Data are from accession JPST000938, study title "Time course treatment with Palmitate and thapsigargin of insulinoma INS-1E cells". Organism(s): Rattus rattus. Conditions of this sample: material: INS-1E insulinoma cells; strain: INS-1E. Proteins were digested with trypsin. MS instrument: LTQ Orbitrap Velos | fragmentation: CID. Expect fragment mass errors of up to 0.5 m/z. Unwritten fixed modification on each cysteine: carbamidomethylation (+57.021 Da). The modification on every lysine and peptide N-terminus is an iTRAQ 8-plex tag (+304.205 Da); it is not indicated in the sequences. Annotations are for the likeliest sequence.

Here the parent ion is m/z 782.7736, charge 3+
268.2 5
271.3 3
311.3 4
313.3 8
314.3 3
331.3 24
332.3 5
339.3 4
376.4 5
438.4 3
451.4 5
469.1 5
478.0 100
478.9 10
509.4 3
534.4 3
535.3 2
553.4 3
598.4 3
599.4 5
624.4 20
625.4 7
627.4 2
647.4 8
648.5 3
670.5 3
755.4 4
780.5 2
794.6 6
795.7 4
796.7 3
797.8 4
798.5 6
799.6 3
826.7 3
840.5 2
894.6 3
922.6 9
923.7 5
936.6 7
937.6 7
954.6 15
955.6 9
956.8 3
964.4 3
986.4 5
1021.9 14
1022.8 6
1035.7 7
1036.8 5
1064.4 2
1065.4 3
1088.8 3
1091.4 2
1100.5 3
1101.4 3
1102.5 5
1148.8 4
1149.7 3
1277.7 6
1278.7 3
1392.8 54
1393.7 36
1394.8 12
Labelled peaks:
y2: 331.3
y9: 954.6
y9++: 478.0
b1: 376.4
b3: 534.4
b5: 794.6
b6: 922.6
b7: 1035.7
b8: 1148.8
b9: 1277.7
b10: 1392.8
y2-H2O: 313.3
y5-H2O: 598.4
y6-NH3: 670.5
y8-NH3: 840.5
y9-H2O: 936.6
y9-NH3: 937.6
b5 isotope: 795.7
b6 isotope: 923.7
y9 isotope: 955.6
b7 isotope: 1036.8
b8 isotope: 1149.7
b9 isotope: 1278.7
b10 isotope: 1393.7
Candidate: ASALFQLLEDPGLAVADRR (almost certain)
Molecular formula: C97[13C]7H172N29[15N]O31
Precursor mass error: -0.9 ppm
Cleavages seen: 9 of 18
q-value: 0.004
Neutral mass: 2345.299 Da